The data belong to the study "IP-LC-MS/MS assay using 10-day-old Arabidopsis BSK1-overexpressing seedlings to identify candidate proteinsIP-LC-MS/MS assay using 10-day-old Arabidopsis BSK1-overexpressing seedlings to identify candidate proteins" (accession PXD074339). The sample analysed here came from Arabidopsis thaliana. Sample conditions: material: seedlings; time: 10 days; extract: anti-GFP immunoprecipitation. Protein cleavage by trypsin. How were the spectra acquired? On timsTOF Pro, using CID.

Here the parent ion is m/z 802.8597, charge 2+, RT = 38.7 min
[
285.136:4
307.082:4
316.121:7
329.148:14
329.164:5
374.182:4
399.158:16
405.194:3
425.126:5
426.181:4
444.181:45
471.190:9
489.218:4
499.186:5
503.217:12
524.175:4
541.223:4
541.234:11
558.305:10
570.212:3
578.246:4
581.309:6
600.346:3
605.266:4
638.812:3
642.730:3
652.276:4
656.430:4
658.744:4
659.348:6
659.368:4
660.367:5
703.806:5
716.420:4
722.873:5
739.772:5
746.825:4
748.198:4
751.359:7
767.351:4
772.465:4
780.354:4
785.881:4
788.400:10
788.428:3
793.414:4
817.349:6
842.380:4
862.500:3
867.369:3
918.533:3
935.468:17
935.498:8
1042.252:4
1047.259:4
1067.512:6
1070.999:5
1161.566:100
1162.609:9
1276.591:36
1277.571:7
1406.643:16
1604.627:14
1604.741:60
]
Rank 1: [Carbamidomethyl]-AAEDPEFETFYTK (fair) or AAE[Carbamidomethyl]DPEFETFYTK (speculative)
Annotation under the best match: internal AED 316.121 | b3 329.148 | b4 444.181 | b5 541.223 | internal ETFY 541.234 | y4 558.305 | b6-H2O 652.276 | y5 659.348 | y6 788.400 | b7 817.349 | y7 935.468 | y9 1161.566 | y10 1276.591 | p 1604.741